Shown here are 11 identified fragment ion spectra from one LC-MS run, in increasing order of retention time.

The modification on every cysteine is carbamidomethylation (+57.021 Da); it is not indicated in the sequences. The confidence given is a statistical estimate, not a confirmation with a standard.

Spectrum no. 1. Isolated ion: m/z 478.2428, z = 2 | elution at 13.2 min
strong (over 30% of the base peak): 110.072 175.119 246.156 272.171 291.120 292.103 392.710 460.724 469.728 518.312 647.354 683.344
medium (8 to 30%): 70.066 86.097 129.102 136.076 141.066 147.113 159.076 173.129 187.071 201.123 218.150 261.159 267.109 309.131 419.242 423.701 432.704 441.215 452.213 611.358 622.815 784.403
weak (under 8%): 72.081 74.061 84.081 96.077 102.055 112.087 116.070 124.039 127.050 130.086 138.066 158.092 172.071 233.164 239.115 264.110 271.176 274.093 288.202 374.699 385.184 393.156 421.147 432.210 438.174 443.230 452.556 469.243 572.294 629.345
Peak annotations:
175.12 → y1 +R
288.20 → y2 +I
419.24 → y3 +M
518.31 → y4 +V
647.35 → y5 +E
392.71 → y6 2+ +H
172.07 → b2 +GN
309.13 → b3 +H
438.17 → b4 +E
158.09 → y1-NH3
271.18 → y2-NH3
629.35 → y5-H2O
441.22 → y7-NH3 2+
291.12 → b3-H2O
292.10 → b3-NH3
421.15 → b4-NH3
469.73 → parent-NH3 2+
239.12 → internal HE-CO
267.11 → internal HE
72.08 → Imm-V
86.10 → Imm-L/I
102.06 → Imm-E
110.07 → Imm-H
112.09 → Imm-R-NH3
Putative peptide: GNHEVMIR
Reliability: secure
Modified residues: none; Precursor mass error: +0.5 ppm

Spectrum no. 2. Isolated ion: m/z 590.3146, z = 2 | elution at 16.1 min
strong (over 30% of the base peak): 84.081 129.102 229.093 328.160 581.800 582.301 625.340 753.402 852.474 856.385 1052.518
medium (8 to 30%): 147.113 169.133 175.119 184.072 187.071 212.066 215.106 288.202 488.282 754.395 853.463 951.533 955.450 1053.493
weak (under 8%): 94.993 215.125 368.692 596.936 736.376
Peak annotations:
175.12 → y1 +R
288.20 → y2 +L
488.28 → y4 +AE
625.34 → y5 +H
753.40 → y6 +Q
852.47 → y7 +V
951.53 → y8 +V
229.09 → b2 +NN
328.16 → b3 +V
736.38 → y6-NH3
368.69 → y6-NH3 2+
212.07 → b2-NH3
581.80 → parent-NH3 2+
582.30 → parent-NH3 2+ M+1
Putative peptide: NNVVQHAELR
Reliability: secure
Modified residues: none; Precursor mass error: -0.8 ppm

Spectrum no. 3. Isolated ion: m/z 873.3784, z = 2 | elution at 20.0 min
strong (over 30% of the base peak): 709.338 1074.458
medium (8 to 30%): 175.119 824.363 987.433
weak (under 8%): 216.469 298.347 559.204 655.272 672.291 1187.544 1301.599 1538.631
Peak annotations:
175.12 → y1 +R
709.34 → y6
824.36 → y7 +D
987.43 → y8 +Y
1074.46 → y9 +S
1187.54 → y10 +I
1301.60 → y11 +N
559.20 → b6
672.29 → b7 +I
655.27 → b7-NH3
Putative peptide: SDGQGNISYDPANHDR
Reliability: probable
Modified residues: none; Precursor mass error: +1.2 ppm

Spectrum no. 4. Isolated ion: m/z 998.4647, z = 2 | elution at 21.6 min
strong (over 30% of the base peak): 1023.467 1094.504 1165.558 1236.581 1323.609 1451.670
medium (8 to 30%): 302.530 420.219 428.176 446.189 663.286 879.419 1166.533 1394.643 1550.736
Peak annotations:
420.22 → y4
879.42 → y9
1023.47 → y11 +GS
1094.50 → y12 +A
1236.58 → y14 +AA
1323.61 → y15 +S
1394.64 → y16 +A
1451.67 → y17 +G
1550.74 → y18 +V
446.19 → b5
428.18 → b5-H2O
Putative peptide: AESSAVGASAAAGSSTAAESSAR
Reliability: probable
Modified residues: none; Precursor mass error: +0.4 ppm

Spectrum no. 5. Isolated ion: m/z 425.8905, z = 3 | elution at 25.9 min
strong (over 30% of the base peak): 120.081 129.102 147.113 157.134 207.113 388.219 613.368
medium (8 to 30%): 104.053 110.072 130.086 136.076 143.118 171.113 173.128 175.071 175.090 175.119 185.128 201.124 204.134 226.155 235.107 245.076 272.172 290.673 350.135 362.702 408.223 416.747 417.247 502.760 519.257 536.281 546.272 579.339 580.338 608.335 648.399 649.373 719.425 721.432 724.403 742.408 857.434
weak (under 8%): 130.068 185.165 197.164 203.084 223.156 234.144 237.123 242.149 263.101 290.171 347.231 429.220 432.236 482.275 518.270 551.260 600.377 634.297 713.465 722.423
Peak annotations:
147.11 → y1 +K
204.13 → y2 +G
388.22 → y4 +PS
613.37 → y6 +PK
742.41 → y7 +E
857.43 → y8 +D
429.22 → y8 2+
502.76 → y9 2+ +F
546.27 → y10 2+ +S
185.13 → b2 +AL
129.10 → y1-H2O
130.09 → y1-NH3
724.40 → y7-H2O
362.70 → y7-H2O 2+
157.13 → a2
350.14 → internal SFD
120.08 → Imm-F
Putative peptide: ALSFDEPKPSGK
Reliability: secure
Modified residues: none; Precursor mass error: -0.8 ppm

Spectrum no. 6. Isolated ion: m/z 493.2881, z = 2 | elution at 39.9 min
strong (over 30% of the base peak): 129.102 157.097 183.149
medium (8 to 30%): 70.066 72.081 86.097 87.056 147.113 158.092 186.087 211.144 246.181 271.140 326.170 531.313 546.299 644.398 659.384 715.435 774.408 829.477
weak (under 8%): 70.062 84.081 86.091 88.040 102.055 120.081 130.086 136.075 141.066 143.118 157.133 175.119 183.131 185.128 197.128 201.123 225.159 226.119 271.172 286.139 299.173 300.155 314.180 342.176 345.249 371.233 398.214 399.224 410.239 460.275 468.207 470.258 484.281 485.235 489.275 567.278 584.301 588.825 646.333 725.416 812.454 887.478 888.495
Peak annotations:
147.11 → y1 +K
246.18 → y2 +V
345.25 → y3 +V
460.28 → y4 +D
531.31 → y5 +A
644.40 → y6 +L
715.44 → y7 +A
829.48 → y8 +N
157.10 → b2 +GV
271.14 → b3 +N
342.18 → b4 +A
130.09 → y1-NH3
812.45 → y8-NH3
129.10 → a2
314.18 → a4
484.28 → parent-H2O 2+
157.13 → internal AL-CO
158.09 → internal NA-CO
185.13 → internal AL
186.09 → internal NA
286.14 → internal ADV
299.17 → internal NAL
300.16 → internal LAD
399.22 → internal LADV
72.08 → Imm-V
84.08 → Imm-K-NH3
86.10 → Imm-L/I
87.06 → Imm-N
88.04 → Imm-D
Putative peptide: GVNALADVVK
Reliability: secure
Modified residues: none; Precursor mass error: +1.3 ppm

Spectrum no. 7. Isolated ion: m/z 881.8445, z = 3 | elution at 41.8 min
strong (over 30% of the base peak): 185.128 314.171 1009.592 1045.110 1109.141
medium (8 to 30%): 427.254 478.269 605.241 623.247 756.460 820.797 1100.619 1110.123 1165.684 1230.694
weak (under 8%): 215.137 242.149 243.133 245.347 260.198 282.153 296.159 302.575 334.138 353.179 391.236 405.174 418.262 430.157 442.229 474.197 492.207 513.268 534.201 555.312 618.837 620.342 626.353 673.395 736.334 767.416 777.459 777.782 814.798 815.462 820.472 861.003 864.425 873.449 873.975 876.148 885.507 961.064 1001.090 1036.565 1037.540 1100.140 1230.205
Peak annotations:
260.20 → y2 +IK
418.26 → y4 +TG
756.46 → y7 +PLQ
885.51 → y8 +E
861.00 → y15 2+
961.06 → y17 2+ +TV
1009.59 → y18 2+ +P
1045.11 → y19 2+ +A
1109.14 → y20 2+ +Q
1165.68 → y21 2+ +L
777.46 → y21 3+
1230.21 → y22 2+ +E
820.47 → y22 3+
185.13 → b2 +AL
314.17 → b3 +E
427.25 → b4 +L
555.31 → b5 +Q
626.35 → b6 +A
1001.09 → y18-NH3 2+
1100.14 → y20-H2O 2+
1100.62 → y20-NH3 2+
296.16 → b3-H2O
215.14 → internal LE-CO
242.15 → internal LQ
243.13 → internal LE
442.23 → internal ELQA
Putative peptide: ALELQAPTVVQRQPVKEPLQTGIK
Reliability: probable
Modified residues: none; Precursor mass error: -0.1 ppm

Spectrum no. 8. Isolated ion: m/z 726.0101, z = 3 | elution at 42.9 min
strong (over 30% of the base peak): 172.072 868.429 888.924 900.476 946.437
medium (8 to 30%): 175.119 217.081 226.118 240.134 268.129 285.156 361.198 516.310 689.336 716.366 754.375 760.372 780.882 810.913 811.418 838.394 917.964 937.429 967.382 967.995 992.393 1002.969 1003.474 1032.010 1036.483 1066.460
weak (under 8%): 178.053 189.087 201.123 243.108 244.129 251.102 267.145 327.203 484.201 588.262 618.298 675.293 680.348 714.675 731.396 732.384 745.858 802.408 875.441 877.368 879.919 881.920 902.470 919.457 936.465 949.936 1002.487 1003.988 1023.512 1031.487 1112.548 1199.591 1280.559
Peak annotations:
175.12 → y1 +R
516.31 → y4 +VLE
732.38 → y6 +TD
900.48 → y8 +PA
1112.55 → y10 +PD
716.37 → y12 2+ +YR
780.88 → y13 2+ +E
838.39 → y14 2+ +D
888.92 → y15 2+ +T
946.44 → y16 2+ +D
1002.97 → y17 2+ +I
1031.49 → y18 2+ +G
172.07 → b2 +NG
285.16 → b3 +I
879.92 → y15-H2O 2+
937.43 → y16-H2O 2+
267.15 → b3-H2O
268.13 → b3-NH3
484.20 → b5-NH3
189.09 → internal DT-CO
217.08 → internal DT
1003.47 → y17 2+ M+1
Putative peptide: NGIDTDEYRPDPATDVLER
Reliability: secure
Modified residues: none; Precursor mass error: +0.2 ppm

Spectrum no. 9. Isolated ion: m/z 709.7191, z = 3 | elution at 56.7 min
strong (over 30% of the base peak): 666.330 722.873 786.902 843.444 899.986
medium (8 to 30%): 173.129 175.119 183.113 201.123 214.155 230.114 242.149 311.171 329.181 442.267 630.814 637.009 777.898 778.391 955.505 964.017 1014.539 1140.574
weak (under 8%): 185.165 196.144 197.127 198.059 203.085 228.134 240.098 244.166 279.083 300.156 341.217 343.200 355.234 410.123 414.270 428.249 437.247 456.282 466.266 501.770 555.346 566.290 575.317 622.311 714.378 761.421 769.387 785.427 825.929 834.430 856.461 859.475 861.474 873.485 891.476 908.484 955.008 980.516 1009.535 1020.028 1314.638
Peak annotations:
175.12 → y1 +R
873.49 → y8
437.25 → y8 2+
501.77 → y9 2+ +E
566.29 → y10 2+ +E
630.81 → y11 2+ +E
666.33 → y12 2+ +A
722.87 → y13 2+ +L
786.90 → y14 2+ +Q
843.44 → y15 2+ +L
899.99 → y16 2+ +I
964.02 → y17 2+ +Q
1014.54 → y18 2+ +T
201.12 → b2 +VT
329.18 → b3 +Q
442.27 → b4 +I
555.35 → b5 +L
785.43 → y7-NH3
856.46 → y8-NH3
1314.64 → y12-NH3
777.90 → y14-H2O 2+
778.39 → y14-NH3 2+
891.48 → y16-NH3 2+
955.01 → y17-H2O 2+
955.51 → y17-NH3 2+
183.11 → b2-H2O
311.17 → b3-H2O
173.13 → a2
414.27 → a4
214.16 → internal QI-CO
230.11 → internal TQ
242.15 → internal QI
343.20 → internal TQI
355.23 → internal QIL
456.28 → internal TQIL
Putative peptide: VTQILQLAEEEAATVRAER
Reliability: secure
Modified residues: none; Precursor mass error: +1.1 ppm

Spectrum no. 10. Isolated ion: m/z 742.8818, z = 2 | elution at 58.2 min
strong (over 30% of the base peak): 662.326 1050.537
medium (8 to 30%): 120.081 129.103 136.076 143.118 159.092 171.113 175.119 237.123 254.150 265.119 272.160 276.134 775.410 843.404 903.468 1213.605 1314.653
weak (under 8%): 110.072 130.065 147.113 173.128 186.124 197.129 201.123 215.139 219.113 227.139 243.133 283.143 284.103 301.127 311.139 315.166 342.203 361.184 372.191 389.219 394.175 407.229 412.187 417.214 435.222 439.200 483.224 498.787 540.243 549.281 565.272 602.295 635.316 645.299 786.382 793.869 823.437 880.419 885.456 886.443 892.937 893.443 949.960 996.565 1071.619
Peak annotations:
175.12 → y1 +R
361.18 → y3 +GE
565.27 → y5 +GF
662.33 → y6 +P
775.41 → y7 +I
903.47 → y8 +Q
1050.54 → y9 +F
1213.61 → y10 +Y
1314.65 → y11 +T
171.11 → b2 +AV
272.16 → b3 +T
435.22 → b4 +Y
823.44 → b7 +FQI
645.30 → y6-NH3
885.46 → y8-H2O
886.44 → y8-NH3
254.15 → b3-H2O
417.21 → b4-H2O
143.12 → a2
407.23 → a4
173.13 → internal VT-CO
201.12 → internal VT
237.12 → internal TY-CO
265.12 → internal TY
276.13 → internal FQ
283.14 → internal YF-CO
311.14 → internal YF
389.22 → internal FQI
394.18 → internal TYF-H2O
412.19 → internal TYF
439.20 → internal YFQ
540.24 → internal TYFQ
120.08 → Imm-F
136.08 → Imm-Y
Putative peptide: AVTYFQIPGFGER
Reliability: secure
Modified residues: none; Precursor mass error: +2.1 ppm

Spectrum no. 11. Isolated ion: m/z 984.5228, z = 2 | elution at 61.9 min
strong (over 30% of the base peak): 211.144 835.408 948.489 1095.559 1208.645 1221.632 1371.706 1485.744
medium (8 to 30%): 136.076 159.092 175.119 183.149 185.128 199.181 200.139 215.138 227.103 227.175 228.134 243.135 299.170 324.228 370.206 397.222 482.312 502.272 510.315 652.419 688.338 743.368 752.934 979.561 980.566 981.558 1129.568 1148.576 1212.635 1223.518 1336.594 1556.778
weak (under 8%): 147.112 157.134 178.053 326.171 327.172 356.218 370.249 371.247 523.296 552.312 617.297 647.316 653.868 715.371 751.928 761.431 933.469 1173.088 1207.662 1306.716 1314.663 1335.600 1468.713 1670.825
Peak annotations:
175.12 → y1 +R
502.27 → y5
617.30 → y6 +D
688.34 → y7 +A
835.41 → y8 +F
948.49 → y9 +L
1095.56 → y10 +F
1208.65 → y11 +I
1371.71 → y12 +Y
1485.74 → y13 +N
743.37 → y13 2+
1556.78 → y14 +A
1670.83 → y15 +N
185.13 → b2 +IA
1468.71 → y13-NH3
157.13 → a2
200.14 → internal LN-CO
228.13 → internal LN
299.17 → internal ALN
370.21 → internal ALNA
136.08 → Imm-Y
Putative peptide: IALNANYIFLFADNAAAR
Reliability: secure
Modified residues: none; Precursor mass error: +2.3 ppm

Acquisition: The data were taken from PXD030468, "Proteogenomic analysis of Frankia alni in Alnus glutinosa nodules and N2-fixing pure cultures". The sample under study is from Frankia alni. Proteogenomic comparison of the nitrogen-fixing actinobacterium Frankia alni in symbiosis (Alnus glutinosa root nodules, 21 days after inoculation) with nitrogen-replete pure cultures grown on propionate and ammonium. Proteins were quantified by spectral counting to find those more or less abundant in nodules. The sample: strain: ACN14a. enzyme=trypsin. Spectrometer: Q Exactive HF.